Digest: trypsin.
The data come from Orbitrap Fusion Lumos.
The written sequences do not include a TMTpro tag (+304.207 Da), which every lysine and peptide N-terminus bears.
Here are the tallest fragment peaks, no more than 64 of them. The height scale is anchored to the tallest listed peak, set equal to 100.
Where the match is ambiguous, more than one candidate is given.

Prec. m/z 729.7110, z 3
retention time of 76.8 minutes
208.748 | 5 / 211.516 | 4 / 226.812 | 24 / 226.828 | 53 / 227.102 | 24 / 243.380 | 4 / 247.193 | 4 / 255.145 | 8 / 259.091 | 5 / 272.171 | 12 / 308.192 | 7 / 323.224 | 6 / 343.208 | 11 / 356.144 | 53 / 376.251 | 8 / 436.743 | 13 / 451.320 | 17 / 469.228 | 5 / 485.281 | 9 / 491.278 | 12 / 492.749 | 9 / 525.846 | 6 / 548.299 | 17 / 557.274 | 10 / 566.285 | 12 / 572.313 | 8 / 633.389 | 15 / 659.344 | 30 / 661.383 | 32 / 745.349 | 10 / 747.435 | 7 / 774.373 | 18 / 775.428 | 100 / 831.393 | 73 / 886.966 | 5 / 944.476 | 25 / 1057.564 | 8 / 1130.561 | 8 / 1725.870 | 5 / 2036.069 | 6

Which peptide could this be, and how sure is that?
ADGINPEELLGN[Deamidated]SSAAAPR (confident, 99%)

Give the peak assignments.
227.102 (internal-PE), 255.145 (y_2-NH3), 259.091 (internal-EE), 272.171 (y_2), 343.208 (y_3), 356.144 (internal-PEE), 376.251 (b_1), 469.228 (internal-PEEL), 485.281 (y_5), 491.278 (b_2), 548.299 (b_3), 566.285 (y_17+++), 572.313 (y_6), 633.389 (a_4), 659.344 (y_7), 661.383 (b_4), 747.435 (a_5), 774.373 (y_8), 775.428 (b_5), 831.393 (y_9), 944.476 (y_10), 1057.564 (y_11), 1130.561 (b_8)